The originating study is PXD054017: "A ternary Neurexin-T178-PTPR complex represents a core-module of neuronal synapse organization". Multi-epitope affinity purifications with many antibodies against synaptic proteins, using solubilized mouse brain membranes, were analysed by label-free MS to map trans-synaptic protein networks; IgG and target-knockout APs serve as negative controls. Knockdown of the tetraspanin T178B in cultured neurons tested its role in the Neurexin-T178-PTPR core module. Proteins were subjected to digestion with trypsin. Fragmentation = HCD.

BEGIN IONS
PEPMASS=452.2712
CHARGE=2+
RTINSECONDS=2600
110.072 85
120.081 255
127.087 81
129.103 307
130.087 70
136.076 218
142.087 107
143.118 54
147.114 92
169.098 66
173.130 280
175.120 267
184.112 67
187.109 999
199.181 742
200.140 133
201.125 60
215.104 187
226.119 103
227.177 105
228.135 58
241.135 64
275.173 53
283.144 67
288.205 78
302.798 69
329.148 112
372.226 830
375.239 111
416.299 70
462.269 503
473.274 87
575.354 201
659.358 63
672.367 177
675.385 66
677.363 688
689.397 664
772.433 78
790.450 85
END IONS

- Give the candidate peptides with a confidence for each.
  1. LIGFTPGAK: 0.99

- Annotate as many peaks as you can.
  m/z 372.226: y4
m/z 199.181: a2
m/z 677.363: y7
m/z 129.103: y1-H2O
m/z 120.081: Imm-F
m/z 200.140: y2-H2O
m/z 227.177: b2
m/z 226.119: int PGA
m/z 147.114: y1
m/z 473.274: y5
m/z 790.450: y8
m/z 772.433: y8-H2O
m/z 130.087: y1-NH3
m/z 659.358: y7-H2O
m/z 201.125: y2-NH3
m/z 228.135: y5-H2O²⁺
m/z 275.173: y3
Probable co-eluting peptide: DVNLSSLR, charge 2, m/z 452.25; its peaks: y1 175.120, b2 215.104, y2 288.205, b3 329.148, y3 375.239, y4 462.269, y5 575.354, y6 689.397